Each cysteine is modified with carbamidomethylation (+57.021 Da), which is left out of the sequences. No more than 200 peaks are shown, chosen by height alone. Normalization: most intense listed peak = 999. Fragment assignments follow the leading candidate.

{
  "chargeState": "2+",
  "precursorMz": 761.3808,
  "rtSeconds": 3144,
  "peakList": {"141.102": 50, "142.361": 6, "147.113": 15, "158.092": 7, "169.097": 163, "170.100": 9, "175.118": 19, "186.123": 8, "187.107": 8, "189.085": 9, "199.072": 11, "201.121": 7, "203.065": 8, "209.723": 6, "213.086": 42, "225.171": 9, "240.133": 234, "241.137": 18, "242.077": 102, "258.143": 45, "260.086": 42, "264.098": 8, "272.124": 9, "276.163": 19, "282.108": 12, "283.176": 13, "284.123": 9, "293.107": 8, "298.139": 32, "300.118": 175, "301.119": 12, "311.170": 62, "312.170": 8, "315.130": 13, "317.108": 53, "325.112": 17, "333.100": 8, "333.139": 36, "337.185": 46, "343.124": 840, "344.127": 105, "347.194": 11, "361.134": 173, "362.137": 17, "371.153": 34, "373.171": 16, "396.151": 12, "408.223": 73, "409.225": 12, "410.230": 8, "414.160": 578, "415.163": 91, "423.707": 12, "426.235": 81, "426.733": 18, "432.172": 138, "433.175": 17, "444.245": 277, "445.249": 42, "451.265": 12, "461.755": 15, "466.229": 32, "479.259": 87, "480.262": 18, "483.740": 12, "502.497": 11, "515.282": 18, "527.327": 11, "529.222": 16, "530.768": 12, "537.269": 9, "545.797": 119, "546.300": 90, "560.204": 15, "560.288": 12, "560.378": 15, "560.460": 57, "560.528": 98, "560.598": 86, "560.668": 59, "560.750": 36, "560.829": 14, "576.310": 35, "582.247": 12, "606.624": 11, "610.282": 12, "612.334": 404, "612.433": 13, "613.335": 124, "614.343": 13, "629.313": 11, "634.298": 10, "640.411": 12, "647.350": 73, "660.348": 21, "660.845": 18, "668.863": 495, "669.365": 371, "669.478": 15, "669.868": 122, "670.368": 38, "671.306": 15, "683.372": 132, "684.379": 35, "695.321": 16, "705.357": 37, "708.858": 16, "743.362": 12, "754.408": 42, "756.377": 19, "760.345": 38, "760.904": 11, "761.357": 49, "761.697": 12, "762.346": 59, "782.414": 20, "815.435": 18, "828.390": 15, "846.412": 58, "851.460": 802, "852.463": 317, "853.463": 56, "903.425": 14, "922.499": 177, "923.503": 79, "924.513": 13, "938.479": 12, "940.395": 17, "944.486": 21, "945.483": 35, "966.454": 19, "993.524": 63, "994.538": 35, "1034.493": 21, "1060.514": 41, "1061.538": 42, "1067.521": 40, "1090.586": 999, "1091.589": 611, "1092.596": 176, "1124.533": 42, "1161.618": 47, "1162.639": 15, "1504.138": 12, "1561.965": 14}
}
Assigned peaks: 147.113: y_1 +K | 347.194: y_3 +AE | 444.245: y_4 +P | 515.282: y_5 +A | 612.334: y_6 +P | 683.372: y_7 +A | 754.408: y_8 +A | 851.460: y_9 +P | 426.235: y_9^2+ | 922.499: y_10 +A | 461.755: y_10^2+ | 993.524: y_11 +A | 1090.586: y_12 +P | 545.797: y_12^2+ | 1161.618: y_13 +A | 260.086: b_2 +(carb)-SE | 361.134: b_3 +T | 432.172: b_4 +A | 529.222: b_5 +P | 671.306: b_7 +AA | 258.143: y_2-18 | 242.077: b_2-18 | 343.124: b_3-18 | 414.160: b_4-18 | 582.247: b_6-18 | 1060.514: b_12-18 | 333.139: a_3 | 141.102: AP-28 internal | 169.097: AP internal | 240.133: APA internal | 298.139: PAE internal | 311.170: APAA internal | 337.185: PAAP internal | 408.223: PAAPA internal | 466.229: PAPAE internal | 479.259: PAAPAA internal | 170.100: AP internal 13C | 241.137: APA internal 13C | 312.170: APAA internal 13C | 344.127: b_3-18 13C | 362.137: b_3 13C | 409.225: PAAPA internal 13C | 415.163: b_4-18 13C | 426.733: y_9^2+ 13C | 433.175: b_4 13C | 445.249: y_4 13C | 480.262: PAAPAA internal 13C | 546.300: y_12^2+ 13C | 613.335: y_6 13C | 614.343: y_6 13C2 | 684.379: y_7 13C | 852.463: y_9 13C | 853.463: y_9 13C2 | 923.503: y_10 13C | 924.513: y_10 13C2 | 1091.589: y_12 13C | 1092.596: y_12 13C2
Ranked matches: {"(carb)-SETAPAAPAAPAPAEK": "99%"}
PTMs: carbamylation on the N-terminus | Elemental formula: C65H104N18O24 | Calculated mass: 1520.7471 Da | Intensity explained: 72% | Taxon: Homo sapiens | Neutral mass: 1520.747 Da | Order not shown by the fragments: S1-E2, A14-E15

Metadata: Species of origin: Homo sapiens. Sample conditions: strain: NB4; material: cells; medium: RPMI-1640; method: label-free nanoLC-MS/MS, Q Exactive, Top10 HCD. Protein cleavage by trypsin. Precursors were fragmented using HCD.